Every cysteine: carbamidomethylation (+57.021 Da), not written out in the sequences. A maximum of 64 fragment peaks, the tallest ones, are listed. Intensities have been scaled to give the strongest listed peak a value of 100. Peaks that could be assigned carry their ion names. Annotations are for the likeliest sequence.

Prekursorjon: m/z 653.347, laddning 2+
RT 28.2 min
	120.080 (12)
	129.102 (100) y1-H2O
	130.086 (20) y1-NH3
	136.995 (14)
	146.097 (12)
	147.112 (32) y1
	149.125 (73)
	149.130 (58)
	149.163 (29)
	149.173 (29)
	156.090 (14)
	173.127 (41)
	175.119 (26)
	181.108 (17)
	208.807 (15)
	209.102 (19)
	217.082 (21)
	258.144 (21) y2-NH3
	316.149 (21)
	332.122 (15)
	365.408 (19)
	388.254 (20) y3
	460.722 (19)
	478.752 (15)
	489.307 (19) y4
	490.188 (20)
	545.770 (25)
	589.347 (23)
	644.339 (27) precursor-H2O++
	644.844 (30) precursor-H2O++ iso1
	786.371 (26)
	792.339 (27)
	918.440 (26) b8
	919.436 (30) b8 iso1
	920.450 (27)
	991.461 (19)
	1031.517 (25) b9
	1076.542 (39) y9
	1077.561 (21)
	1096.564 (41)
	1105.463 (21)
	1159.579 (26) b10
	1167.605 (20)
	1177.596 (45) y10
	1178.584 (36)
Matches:
#1 KTDEETLTLQK (confidence 99%)
Chemical formula: C55H96N14O22
Theoretical neutral mass: 1304.6824 Da
Explained intensity: 37%
Backbone bonds with an ion: 6 of 10
Protein match: Scavenger receptor class A member 3 (SCARA3, Q6AZY7)
Order taken from the database: D3-L7

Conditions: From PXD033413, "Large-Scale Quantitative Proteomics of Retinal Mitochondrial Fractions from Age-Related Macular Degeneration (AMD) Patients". Organism(s): Homo sapiens. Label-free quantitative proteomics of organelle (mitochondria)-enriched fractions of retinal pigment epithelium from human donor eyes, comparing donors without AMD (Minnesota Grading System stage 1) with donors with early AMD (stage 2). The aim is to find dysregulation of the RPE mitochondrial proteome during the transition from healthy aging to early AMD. The sample: material: retinal pigment epithelium, organelle-enriched fraction; clinical group: no AMD (Minnesota Grading System stage 1). The proteins underwent trypsin digestion. What were the spectra measured on? Orbitrap Fusion Lumos.